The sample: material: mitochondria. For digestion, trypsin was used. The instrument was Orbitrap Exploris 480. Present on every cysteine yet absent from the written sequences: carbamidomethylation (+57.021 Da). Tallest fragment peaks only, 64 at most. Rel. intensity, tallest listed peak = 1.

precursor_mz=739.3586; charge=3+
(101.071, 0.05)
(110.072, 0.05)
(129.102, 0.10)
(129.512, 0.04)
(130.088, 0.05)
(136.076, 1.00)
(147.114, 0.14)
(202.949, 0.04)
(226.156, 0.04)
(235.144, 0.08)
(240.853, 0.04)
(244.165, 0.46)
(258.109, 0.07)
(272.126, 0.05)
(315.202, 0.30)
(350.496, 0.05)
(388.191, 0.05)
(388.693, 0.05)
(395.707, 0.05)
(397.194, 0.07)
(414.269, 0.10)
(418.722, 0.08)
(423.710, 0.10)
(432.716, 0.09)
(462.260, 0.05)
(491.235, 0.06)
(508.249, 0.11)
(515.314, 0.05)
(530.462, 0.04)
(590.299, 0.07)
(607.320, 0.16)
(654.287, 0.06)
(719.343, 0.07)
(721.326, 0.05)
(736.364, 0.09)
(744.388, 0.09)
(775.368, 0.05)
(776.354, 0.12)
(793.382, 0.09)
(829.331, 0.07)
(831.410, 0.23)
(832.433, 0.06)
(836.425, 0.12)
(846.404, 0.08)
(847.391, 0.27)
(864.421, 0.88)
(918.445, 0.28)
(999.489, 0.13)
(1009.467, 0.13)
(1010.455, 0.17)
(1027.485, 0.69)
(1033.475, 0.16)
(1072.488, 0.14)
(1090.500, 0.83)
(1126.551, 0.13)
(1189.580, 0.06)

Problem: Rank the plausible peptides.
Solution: QELHVEGAYVGDSSNDTVAPK
Confidence: 0.90

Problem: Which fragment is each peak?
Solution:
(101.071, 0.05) a1
(110.072, 0.05) immonium H
(129.102, 0.10) y1-H2O
(129.512, 0.04) n/a
(130.088, 0.05) y1-NH3
(136.076, 1.00) immonium Y
(147.114, 0.14) y1
(202.949, 0.04) n/a
(226.156, 0.04) y2-H2O
(235.144, 0.08) n/a
(240.853, 0.04) n/a
(244.165, 0.46) y2
(258.109, 0.07) b2
(272.126, 0.05) internal-VGD
(315.202, 0.30) y3
(350.496, 0.05) n/a
(388.191, 0.05) b7-H2O++
(388.693, 0.05) n/a
(395.707, 0.05) n/a
(397.194, 0.07) b7++
(414.269, 0.10) y4
(418.722, 0.08) n/a
(423.710, 0.10) b8-H2O++
(432.716, 0.09) b8++
(462.260, 0.05) n/a
(491.235, 0.06) n/a
(508.249, 0.11) b4
(515.314, 0.05) y5
(530.462, 0.04) n/a
(590.299, 0.07) b5-NH3
(607.320, 0.16) b5
(654.287, 0.06) n/a
(719.343, 0.07) b6-NH3
(721.326, 0.05) n/a
(736.364, 0.09) b6
(744.388, 0.09) y7
(775.368, 0.05) b7-H2O
(776.354, 0.12) b7-NH3
(793.382, 0.09) b7
(829.331, 0.07) n/a
(831.410, 0.23) y8
(832.433, 0.06) n/a
(836.425, 0.12) a8
(846.404, 0.08) b8-H2O
(847.391, 0.27) b8-NH3
(864.421, 0.88) b8
(918.445, 0.28) y9
(999.489, 0.13) a9
(1009.467, 0.13) b9-H2O
(1010.455, 0.17) b9-NH3
(1027.485, 0.69) b9
(1033.475, 0.16) y10
(1072.488, 0.14) y11-H2O
(1090.500, 0.83) y11
(1126.551, 0.13) b10
(1189.580, 0.06) y12

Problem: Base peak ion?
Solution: The peak at m/z 136.076 comes from immonium Y, that is, the immonium ion of tyrosine.

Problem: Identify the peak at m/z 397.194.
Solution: At m/z 397.194 the ion is b7++, which denotes the first 7 residues (QELHVEG), charge 2+.

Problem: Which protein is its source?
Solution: Altered inheritance of mitochondria protein 24, mitochondrial (AIM24, P47127), residues 247 to 267.